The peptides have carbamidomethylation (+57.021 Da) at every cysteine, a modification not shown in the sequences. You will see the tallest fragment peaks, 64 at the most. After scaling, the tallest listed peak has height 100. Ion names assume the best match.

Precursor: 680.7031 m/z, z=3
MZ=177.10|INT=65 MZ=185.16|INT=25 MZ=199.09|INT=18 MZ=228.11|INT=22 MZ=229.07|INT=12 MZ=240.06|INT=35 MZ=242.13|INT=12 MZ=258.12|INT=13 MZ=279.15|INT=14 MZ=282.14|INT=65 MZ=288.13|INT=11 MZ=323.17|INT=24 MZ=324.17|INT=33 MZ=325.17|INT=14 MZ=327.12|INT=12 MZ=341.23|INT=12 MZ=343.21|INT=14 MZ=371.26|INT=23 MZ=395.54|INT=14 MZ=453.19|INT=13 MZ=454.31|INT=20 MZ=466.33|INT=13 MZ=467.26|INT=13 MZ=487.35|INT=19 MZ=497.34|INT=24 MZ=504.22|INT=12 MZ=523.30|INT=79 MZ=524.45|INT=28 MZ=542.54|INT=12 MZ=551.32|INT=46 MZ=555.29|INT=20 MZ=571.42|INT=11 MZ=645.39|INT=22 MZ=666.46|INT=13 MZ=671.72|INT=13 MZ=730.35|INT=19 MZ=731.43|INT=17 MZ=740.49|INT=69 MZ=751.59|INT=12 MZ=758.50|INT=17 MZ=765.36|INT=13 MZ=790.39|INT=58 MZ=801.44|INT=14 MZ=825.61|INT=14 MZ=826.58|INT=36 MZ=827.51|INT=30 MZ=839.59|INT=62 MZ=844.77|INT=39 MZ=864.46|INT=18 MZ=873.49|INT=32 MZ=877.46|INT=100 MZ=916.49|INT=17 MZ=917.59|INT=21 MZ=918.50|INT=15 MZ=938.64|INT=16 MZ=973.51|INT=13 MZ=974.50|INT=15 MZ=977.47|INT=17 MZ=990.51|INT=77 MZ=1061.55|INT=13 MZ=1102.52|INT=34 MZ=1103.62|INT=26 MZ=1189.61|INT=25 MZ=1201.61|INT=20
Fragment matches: y1+ (185.16) | y4+ (454.31) | y5+ (555.29) | y7+ (740.49) | y8+ (839.59) | y9+ (938.64) | b5+ (645.39) | b5++ (323.17) | b6+ (758.50) | b7+ (873.49) | b8+ (974.50) | b9+ (1102.52) | b10+ (1201.61) | y6-NH3+ (666.46) | b9+ isotope (1103.62)
Interpretation: VR[+10.0083]DTYLDTQVVGQTGVIR[+10.0083] [99%]
Molecular formula: C75[13C]12H146N18[15N]8O29
Cleavages seen: 10 of 17
Measured neutral mass: 2039.087 Da

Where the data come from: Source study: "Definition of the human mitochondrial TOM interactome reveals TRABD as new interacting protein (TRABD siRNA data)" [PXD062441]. Material from Homo sapiens was analysed. Recorded for this sample: strain: HEK293 Flp-In T-REx; material: whole cell lysate; medium: SILAC DMEM high glucose with 10% dialyzed FBS; time: 72 h after siRNA transfection; silac mix: TRABD siRNA versus non-targeting siRNA. Digestion: trypsin. These are HCD spectra acquired on Orbitrap Ascend. MS2 resolution: low (0.5 m/z tolerance).